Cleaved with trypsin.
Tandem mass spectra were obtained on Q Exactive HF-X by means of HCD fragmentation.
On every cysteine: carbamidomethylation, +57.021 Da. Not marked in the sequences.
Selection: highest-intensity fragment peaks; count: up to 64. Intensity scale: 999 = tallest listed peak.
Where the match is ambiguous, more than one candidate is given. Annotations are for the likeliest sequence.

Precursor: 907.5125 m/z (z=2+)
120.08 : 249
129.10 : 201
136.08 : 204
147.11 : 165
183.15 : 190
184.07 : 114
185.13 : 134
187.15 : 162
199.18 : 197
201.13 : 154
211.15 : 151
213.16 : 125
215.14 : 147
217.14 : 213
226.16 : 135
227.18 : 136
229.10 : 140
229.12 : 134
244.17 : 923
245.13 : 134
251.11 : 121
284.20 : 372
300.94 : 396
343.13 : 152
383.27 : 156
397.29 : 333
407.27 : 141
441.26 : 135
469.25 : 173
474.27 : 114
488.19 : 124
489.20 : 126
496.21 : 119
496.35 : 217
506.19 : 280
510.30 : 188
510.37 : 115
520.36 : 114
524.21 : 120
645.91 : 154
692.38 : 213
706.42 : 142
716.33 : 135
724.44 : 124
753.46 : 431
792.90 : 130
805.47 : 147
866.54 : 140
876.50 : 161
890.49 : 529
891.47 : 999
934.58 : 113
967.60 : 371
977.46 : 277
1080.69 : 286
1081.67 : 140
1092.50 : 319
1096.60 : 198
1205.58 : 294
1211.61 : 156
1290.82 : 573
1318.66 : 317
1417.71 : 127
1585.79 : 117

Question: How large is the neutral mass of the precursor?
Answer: A neutral mass of 1813.010 Da follows from (m/z − 1.00728) × 2.

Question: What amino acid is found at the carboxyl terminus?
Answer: Arginine (R).

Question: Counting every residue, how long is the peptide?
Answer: 17 amino acid residues.

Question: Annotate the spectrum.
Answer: y_4 = 474.27, y_9 = 977.46, y_10 = 1092.50, y_11 = 1205.58, y_12 = 1318.66, b_2 = 185.13, b_3 = 284.20, b_4 = 397.29, b_5 = 496.35

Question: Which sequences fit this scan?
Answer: {"IAVLVLLDGTTDEEVAR": "99%"}

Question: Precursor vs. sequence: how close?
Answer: Computed m/z 907.4989, giving +15.0 ppm error.

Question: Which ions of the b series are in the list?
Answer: b2, b3, b4 and b5.